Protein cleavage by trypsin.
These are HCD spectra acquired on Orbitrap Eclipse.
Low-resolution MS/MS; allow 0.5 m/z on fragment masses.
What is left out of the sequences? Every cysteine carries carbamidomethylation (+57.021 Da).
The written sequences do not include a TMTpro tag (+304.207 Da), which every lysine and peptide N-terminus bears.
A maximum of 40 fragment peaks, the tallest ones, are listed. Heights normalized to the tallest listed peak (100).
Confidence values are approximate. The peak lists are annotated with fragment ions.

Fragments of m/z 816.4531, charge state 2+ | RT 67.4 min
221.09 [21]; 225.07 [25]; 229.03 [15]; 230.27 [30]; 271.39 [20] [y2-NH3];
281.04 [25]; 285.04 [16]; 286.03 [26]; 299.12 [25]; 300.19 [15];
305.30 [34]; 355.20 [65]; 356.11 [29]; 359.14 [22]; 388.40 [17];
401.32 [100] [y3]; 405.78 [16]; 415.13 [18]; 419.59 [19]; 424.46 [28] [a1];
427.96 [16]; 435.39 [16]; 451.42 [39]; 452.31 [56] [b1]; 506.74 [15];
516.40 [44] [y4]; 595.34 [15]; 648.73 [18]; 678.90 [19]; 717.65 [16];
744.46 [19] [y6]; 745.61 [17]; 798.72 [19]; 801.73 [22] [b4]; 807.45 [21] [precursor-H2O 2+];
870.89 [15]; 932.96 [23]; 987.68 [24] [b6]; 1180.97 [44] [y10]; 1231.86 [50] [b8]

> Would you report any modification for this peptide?
No modification to report.

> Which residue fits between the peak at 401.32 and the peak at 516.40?
The distance between the peaks is 115.08, which fits the residue mass of aspartate (D), 115.03.

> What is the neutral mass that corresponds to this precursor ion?
1630.892 Da. Working: subtract the proton mass 1.00728 from the m/z, then multiply by 2.

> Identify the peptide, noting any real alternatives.
1. FFTTSVEDLLR [0.98]

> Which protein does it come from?
Nesprin-2 (Syne2, Q6ZWQ0), residues 5691 to 5701.

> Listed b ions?
b1, b4, b6 and b8.